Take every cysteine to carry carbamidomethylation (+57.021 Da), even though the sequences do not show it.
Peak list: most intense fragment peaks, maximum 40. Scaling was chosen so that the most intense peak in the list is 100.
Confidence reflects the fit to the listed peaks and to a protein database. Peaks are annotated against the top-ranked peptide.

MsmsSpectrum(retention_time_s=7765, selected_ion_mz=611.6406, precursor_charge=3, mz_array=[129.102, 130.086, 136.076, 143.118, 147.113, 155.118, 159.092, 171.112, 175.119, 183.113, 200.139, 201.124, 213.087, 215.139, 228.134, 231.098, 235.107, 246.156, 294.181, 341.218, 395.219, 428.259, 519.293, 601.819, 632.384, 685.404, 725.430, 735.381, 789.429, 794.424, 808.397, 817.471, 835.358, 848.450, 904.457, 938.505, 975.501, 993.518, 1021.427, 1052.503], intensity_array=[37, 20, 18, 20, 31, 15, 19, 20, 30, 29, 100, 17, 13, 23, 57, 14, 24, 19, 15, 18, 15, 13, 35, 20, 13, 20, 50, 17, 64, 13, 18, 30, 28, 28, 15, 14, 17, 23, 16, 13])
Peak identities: 175.119 = y1 | 200.139 = a2 | 228.134 = b2 | 341.218 = b3 | 395.219 = y6^2 | 725.430 = y6-CH4SO | 789.429 = y6 | 904.457 = y7 | 975.501 = y8
Hits:
1) NLLTGETEADPEM(ox)IKR, strong
Precursor mass error: +0.8 ppm; Intensity explained: 37%; From protein: Putative lipid scramblase CLPTM1 (clptm1, Q6DEL2); Location: 208-223; Taxon: Danio rerio; Neutral mass: 1831.900 Da; Residues whose order the peaks leave open: N1-L2, T4-E8, P11-K15

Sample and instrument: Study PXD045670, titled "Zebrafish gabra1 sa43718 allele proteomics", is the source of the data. Organism: Danio rerio. Proteomics of whole brain homogenates from zebrafish larvae carrying the gabra1 sa43718 nonsense allele compared with wildtype siblings. Pools of nine brains per genotype with two biological replicates were analysed to find proteins with abnormal expression after loss of gabra1 function. Conditions of this sample: material: whole brain homogenate. Proteolytic enzyme: trypsin. Source instrument: Q Exactive.